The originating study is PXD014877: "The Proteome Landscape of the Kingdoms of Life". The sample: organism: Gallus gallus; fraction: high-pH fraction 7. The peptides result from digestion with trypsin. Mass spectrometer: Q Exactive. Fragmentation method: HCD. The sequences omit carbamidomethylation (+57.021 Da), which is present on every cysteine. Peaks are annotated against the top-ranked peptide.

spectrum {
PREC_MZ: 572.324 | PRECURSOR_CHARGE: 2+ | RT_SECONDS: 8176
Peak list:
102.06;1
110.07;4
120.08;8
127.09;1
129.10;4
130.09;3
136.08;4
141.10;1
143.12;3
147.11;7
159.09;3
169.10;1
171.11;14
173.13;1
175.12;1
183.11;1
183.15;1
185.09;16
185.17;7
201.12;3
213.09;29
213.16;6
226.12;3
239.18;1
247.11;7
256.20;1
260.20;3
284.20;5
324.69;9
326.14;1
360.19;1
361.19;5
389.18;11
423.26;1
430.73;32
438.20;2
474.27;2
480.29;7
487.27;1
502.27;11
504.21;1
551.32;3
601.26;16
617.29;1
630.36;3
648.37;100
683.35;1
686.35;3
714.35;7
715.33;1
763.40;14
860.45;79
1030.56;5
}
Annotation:
147.11  y1
260.20  y2
423.26  y3
480.29  y4
551.32  y5
648.37  y6
324.69  y6^2
763.40  y7
860.45  y8
430.73  y8^2
487.27  y9^2
1030.56  y10
171.11  b2
284.20  b3
129.10  y1-18
130.09  y1-17
143.12  a2
256.20  a3
141.10  int(PA-28)
169.10  int(PA)
185.09  int(PD-28)
213.09  int(PD)
226.12  int(PAG)
389.18  int(PAGY)
438.20  int(PDPAG)
502.27  int(PAGYI)
601.26  int(PDPAGY)
136.08  imm. Y
Potential peptides:
- LGIPDPAGYIK, probability 99%
Modified residues: none
Calculated mass: 1142.6336 Da
Cleavages seen: 10 of 10
Residues whose order the peaks leave open: none